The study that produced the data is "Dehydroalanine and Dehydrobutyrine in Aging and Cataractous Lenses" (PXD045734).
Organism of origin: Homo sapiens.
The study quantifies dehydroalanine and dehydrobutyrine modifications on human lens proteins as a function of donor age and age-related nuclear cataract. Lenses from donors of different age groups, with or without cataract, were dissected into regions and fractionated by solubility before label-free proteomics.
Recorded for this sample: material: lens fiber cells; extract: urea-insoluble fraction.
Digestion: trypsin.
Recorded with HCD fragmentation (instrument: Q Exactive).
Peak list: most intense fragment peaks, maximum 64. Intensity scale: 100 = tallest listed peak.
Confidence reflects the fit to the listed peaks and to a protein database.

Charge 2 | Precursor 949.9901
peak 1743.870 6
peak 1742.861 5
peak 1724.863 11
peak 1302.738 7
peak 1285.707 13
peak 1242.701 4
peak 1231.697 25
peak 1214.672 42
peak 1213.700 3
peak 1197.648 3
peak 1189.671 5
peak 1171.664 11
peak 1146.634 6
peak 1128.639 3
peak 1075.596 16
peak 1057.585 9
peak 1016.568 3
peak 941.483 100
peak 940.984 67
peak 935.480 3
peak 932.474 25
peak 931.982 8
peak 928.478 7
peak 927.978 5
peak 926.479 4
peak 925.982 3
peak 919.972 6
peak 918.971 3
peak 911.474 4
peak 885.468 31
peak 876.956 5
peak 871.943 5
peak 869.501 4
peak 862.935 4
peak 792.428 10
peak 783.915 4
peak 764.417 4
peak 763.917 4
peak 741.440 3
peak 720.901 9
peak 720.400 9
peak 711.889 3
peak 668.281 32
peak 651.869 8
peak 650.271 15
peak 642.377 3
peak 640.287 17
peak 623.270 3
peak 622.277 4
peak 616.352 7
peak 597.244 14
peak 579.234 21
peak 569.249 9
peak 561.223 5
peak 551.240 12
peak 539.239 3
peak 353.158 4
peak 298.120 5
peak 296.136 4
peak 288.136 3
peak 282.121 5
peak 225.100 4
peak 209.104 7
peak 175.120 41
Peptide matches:
1) EWGSHAPTFQVQSIRR | 90%
Chemical formula: C84H127N27O24
Monoisotopic mass: 1897.9547 Da
Mass error: +5.7 ppm
Explained intensity: 76%
Bond coverage: 7 of 15
From protein: Beta-crystallin A4 (CRYBA4, P53673)
Organism: Homo sapiens
Order not shown by the fragments: P7-R15
Peak labels:
941.48	prec-NH3²⁺
940.98	prec-H2O²⁺
1214.67	y(10)-NH3
175.12	y(1)
668.28	b(6)
885.47	y(15)²⁺
1231.70	y(10)
579.23	b(5)-H2O
640.29	a(6)
650.27	b(6)-H2O
597.24	b(5)
1285.71	y(11)-NH3
1724.86	b(15)
792.43	y(14)²⁺
720.90	y(12)²⁺ isotope
720.40	y(12)²⁺
569.25	a(5)
651.87	y(11)²⁺
209.10	HA internal
1302.74	y(11)
616.35	y(10)²⁺
298.12	b(2)-H2O
876.96	y(15)-NH3²⁺
282.12	GSH internal
783.92	y(14)-NH3²⁺
225.10	SH internal
353.16	GSHA internal
862.94	b(15)²⁺
296.14	SHA internal
764.42	y(13)²⁺ isotope
763.92	y(13)²⁺
869.50	y(7)-NH3
642.38	y(5)-NH3
711.89	y(12)-NH3²⁺
288.14	a(2)
741.44	y(6)-NH3
1016.57	y(8)-NH3